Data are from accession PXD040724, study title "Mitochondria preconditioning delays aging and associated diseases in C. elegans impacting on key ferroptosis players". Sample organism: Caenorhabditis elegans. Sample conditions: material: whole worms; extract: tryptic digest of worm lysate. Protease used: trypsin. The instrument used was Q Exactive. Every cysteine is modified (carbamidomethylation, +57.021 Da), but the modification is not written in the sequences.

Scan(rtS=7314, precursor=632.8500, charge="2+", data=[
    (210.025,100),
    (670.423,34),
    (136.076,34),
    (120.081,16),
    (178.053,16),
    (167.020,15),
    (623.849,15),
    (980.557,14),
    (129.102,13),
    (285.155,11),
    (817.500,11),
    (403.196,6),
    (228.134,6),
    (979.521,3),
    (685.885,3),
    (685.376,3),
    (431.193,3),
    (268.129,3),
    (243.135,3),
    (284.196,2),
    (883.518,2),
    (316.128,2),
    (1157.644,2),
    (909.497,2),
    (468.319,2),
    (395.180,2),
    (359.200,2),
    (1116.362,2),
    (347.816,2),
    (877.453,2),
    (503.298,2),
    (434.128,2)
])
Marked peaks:
670.423	y(6)
817.500	y(7)
980.557	y(8)
285.155	b(3)
268.129	b(3)-NH3
431.193	b(4)-NH3
623.849	prec-H2O++
120.081	immonium F
136.076	immonium Y
Shortlist:
1. QGVYFPITALR | very likely
Modifications: none
Theoretical neutral mass: 1263.6976 Da
Precursor mass error: -9.6 ppm
Share of listed intensity explained: 42%
Cleavages seen: 3 of 10
Source protein: Protein arginine N-methyltransferase 7 (prmt-7, Q9XW42)
Protein positions: 609-619
Taxon: Caenorhabditis elegans
Stretches of unproven order: Q1-V3, P6-R11